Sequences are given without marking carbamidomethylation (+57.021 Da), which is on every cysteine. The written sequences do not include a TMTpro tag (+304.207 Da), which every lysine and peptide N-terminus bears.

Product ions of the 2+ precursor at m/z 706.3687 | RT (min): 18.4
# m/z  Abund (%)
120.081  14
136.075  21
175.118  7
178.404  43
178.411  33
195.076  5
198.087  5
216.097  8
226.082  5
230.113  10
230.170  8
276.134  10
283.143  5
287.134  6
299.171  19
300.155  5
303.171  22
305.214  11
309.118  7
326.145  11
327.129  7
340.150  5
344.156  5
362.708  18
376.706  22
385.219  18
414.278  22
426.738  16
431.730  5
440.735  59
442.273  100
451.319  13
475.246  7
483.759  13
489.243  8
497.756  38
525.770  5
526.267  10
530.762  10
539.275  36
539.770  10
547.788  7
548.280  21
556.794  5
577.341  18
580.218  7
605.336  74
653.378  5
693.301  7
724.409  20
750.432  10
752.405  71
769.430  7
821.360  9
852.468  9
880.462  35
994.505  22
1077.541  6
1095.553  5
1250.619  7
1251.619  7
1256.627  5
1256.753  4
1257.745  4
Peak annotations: 120.081 -> immonium F; 136.075 -> immonium Y; 198.087 -> NT-H2O internal; 216.097 -> NT internal; 230.113 -> TQ internal; 276.134 -> FQ internal; 287.134 -> TQG internal; 299.171 -> y3-H2O; 300.155 -> y3-NH3; 305.214 -> tag ion; 326.145 -> QNT-H2O internal; 344.156 -> QNT internal; 414.278 -> a1; 431.730 -> b4-H2O++; 440.735 -> b4++; 442.273 -> b1; 489.243 -> b5-NH3++; 497.756 -> b5++; 539.275 -> b6-H2O++; 539.770 -> b6-NH3++; 548.280 -> b6++; 577.341 -> a2; 605.336 -> b2; 724.409 -> a3; 752.405 -> b3; 852.468 -> a4; 880.462 -> b4; 994.505 -> b5; 1077.541 -> b6-H2O; 1095.553 -> b6
Ranked matches:
  HYFQNTQGL (confidence 95%)
Elemental formula: C58[13C]7H95N15[15N]2O18
Monoisotopic mass: 1410.7217 Da
Precursor mass error: +0.8 ppm
Share of listed intensity explained: 65%
Backbone bonds with an ion: 6 of 8
Observed mass: 1410.723 Da
Order taken from the database: Q7-L9

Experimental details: Species sampled: Homo sapiens. Proteins were digested with trypsin. Mass spectrometer Orbitrap Fusion Lumos, fragmentation HCD.